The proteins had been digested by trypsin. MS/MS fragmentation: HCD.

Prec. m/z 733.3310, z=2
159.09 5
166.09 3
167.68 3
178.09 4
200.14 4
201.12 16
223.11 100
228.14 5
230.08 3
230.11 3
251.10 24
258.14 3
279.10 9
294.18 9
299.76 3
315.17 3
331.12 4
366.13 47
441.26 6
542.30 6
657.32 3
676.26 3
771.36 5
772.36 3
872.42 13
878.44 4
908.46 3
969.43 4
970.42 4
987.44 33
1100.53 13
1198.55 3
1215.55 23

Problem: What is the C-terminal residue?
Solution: K (lysine).

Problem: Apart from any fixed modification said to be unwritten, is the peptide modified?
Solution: No, there is none to report.

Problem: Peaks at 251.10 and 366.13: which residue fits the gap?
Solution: The gap comes to 115.03. The residue that fits is aspartate (D), residue mass 115.03.

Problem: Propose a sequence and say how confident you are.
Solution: SYDIDTNDTFFK
Reliability: confident, 99%

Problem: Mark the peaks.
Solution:
a2 223.11
int ND 230.08
b2 251.10
int YD 279.10
y2 294.18
int DTN 331.12
b3 366.13
y3 441.26
y4 542.30
y5 657.32
y6 771.36
y7 872.42
y8-H2O 969.43
y8-NH3 970.42
y8 987.44
y9 1100.53
y10 1215.55

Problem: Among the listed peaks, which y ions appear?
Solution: y2, y3, y4, y5, y6, y7, y8, y9 and y10.

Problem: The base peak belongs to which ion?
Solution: The ion observed at m/z 223.11 is a2. It represents the first 2 residues (SY), charge 1+, minus CO.

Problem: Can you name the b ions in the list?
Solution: b2 and b3.

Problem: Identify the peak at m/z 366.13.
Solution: m/z 366.13 is identified as b3, representing the first 3 residues (SYD), charge 1+.